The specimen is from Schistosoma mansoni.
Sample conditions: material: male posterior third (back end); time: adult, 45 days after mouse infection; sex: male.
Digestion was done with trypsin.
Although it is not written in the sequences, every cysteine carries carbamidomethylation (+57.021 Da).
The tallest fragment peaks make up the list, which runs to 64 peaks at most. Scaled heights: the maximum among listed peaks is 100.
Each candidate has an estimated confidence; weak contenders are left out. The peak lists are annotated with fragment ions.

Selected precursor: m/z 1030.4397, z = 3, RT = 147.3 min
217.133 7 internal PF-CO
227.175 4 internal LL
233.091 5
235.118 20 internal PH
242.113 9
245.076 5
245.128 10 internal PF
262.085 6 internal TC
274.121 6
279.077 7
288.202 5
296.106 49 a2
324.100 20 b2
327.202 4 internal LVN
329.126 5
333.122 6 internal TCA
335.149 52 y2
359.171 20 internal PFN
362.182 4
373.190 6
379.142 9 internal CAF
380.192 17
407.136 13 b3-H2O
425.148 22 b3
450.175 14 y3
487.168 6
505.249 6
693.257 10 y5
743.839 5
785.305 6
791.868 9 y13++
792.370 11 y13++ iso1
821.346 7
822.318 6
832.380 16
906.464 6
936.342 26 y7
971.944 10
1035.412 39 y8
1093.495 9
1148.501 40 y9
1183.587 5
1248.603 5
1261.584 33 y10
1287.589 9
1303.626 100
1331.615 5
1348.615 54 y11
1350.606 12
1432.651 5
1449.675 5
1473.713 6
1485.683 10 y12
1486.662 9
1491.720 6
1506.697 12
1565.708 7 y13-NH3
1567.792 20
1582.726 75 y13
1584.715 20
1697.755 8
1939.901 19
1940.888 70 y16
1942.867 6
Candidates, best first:
#1 CYTCAFCSVPFNPHSLLVNEQDDCR (99%)
Elemental formula: C130H193N37O43S4 | Calculated mass: 3088.2936 Da | Precursor error: +1.2 ppm | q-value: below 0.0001 | Protein match: ESF1 domain-containing protein (A0A5K4FFU6) | Protein's organism: Schistosoma mansoni